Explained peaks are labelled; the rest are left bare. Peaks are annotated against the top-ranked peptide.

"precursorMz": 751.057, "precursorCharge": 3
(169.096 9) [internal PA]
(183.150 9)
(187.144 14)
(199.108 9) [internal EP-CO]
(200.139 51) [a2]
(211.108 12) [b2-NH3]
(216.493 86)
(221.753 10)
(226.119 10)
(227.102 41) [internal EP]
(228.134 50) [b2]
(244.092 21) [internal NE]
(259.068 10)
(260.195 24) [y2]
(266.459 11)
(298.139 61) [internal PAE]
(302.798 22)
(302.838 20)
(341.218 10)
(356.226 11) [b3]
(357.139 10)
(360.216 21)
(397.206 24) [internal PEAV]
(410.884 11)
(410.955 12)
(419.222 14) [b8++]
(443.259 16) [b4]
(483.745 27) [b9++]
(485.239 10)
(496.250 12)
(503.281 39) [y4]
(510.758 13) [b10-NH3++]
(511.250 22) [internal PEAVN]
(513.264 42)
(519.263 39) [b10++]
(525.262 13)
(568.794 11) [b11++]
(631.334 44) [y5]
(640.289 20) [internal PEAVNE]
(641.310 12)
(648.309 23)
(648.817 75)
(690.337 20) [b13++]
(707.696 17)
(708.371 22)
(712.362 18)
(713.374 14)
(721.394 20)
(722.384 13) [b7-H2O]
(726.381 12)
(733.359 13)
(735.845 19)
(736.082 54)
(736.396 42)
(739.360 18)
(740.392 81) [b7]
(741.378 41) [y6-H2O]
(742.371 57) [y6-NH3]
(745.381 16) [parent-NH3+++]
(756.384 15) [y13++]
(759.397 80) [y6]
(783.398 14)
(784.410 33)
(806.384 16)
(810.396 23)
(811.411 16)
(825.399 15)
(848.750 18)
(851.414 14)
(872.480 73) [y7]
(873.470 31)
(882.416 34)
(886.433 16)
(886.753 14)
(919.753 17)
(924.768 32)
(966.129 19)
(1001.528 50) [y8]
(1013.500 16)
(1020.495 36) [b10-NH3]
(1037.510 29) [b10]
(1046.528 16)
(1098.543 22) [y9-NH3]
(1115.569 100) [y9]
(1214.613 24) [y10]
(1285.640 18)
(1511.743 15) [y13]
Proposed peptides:
1. VQKSPAEPEAVNEIQQNELK | almost certain, 99%
Mods: none; Elemental formula: C96H159N27O35; Explained intensity: 54%; Source protein: Phosphatidylinositide phosphatase SAC2 (Inpp5f, Q8CDA1); Measured neutral mass: 2250.149 Da

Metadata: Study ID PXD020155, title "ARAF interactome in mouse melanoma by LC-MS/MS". The sample originates from Mus musculus. Experimental condition: strain: NRAS-mutated mouse melanoma cells; material: cultured melanoma cells; medium: HAM F-12 with 10% fetal bovine serum; extract: anti-ARAF immunoprecipitation, on-bead tryptic digest. The proteins underwent trypsin digestion. Which instrument and fragmentation? Q Exactive HF-X and HCD.